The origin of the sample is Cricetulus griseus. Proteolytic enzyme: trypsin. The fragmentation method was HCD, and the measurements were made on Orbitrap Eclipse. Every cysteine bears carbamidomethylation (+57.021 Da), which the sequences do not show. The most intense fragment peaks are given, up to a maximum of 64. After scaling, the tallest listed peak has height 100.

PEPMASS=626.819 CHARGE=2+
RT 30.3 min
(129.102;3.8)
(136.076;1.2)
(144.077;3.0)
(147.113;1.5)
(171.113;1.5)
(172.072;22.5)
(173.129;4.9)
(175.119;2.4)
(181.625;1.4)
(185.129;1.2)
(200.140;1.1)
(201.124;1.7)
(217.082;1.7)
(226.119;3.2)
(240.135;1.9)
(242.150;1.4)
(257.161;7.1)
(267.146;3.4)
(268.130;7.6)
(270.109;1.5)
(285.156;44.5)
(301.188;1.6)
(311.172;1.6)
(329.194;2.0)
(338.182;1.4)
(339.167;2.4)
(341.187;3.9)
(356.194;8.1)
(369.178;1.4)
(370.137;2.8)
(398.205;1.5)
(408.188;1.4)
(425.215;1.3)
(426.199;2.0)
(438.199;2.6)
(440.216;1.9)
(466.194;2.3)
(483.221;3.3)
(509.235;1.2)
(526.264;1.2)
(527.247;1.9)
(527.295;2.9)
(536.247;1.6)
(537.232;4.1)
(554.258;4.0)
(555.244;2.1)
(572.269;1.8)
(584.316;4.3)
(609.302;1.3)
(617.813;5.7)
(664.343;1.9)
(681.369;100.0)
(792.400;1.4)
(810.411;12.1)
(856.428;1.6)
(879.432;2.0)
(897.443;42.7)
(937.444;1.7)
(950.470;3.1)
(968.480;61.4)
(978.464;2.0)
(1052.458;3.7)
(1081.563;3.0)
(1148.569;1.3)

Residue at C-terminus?
Arginine, i.e. R.

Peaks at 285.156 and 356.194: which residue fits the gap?
The separation is 71.038, consistent with alanine (A) at residue mass 71.037.

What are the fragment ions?
- y1, 175.119
- y3, 329.194
- y5, 527.295
- y6, 584.316
- y7, 681.369
- y7^2, 341.187
- y8, 810.411
- y9, 897.443
- y10, 968.480
- y11, 1081.563
- b2, 172.072
- b3, 285.156
- b4, 356.194
- b6, 572.269
- y7-NH3, 664.343
- y8-H2O, 792.400
- y9-H2O, 879.432
- y9-H2O^2, 440.216
- y10-H2O, 950.470
- b3-H2O, 267.146
- b3-NH3, 268.130
- b4-H2O, 338.182
- b4-NH3, 339.167
- b5-H2O, 425.215
- b5-NH3, 426.199
- b6-H2O, 554.258
- b6-NH3, 555.244
- a2, 144.077
- a3, 257.161
- prec-H2O^2, 617.813
- internal GL, 171.113
- internal LA, 185.129
- internal SE, 217.082
- internal GLA, 242.150

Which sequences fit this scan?
NGLASEPGPTGPR, very strong

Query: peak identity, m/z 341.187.
The signal at m/z 341.187 is annotated y7^2: the last 7 residues (PGPTGPR), charge 2+.